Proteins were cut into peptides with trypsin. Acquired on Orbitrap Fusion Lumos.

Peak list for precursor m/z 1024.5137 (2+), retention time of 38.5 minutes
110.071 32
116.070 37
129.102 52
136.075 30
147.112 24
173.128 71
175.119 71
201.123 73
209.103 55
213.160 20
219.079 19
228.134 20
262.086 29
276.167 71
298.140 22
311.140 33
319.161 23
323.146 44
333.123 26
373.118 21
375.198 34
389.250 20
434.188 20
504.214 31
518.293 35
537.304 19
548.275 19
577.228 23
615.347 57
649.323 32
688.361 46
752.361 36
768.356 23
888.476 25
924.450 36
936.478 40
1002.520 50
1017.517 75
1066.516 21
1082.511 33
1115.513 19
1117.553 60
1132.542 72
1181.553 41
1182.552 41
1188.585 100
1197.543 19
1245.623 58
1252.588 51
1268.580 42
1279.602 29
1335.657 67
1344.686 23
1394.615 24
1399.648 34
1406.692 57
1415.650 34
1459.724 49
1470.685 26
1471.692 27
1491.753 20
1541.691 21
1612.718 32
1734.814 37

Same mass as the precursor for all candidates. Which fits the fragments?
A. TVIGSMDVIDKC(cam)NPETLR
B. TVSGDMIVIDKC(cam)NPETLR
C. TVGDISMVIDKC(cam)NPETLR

Answer: A
Matches (b and y ions) = 12 for A, 10 for B and 10 for C.

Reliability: confident, 99%
Interpreted peaks: 175.119: y1; 389.250: y3; 518.293: y4; 615.347: y5; 1017.517: y8; 1132.542: y9; 1245.623: y10; 1344.686: y11; 1459.724: y12; 1734.814: y15; 924.450: y16²⁺; 201.123: b2; 1115.513: y9-NH3; 173.128: a2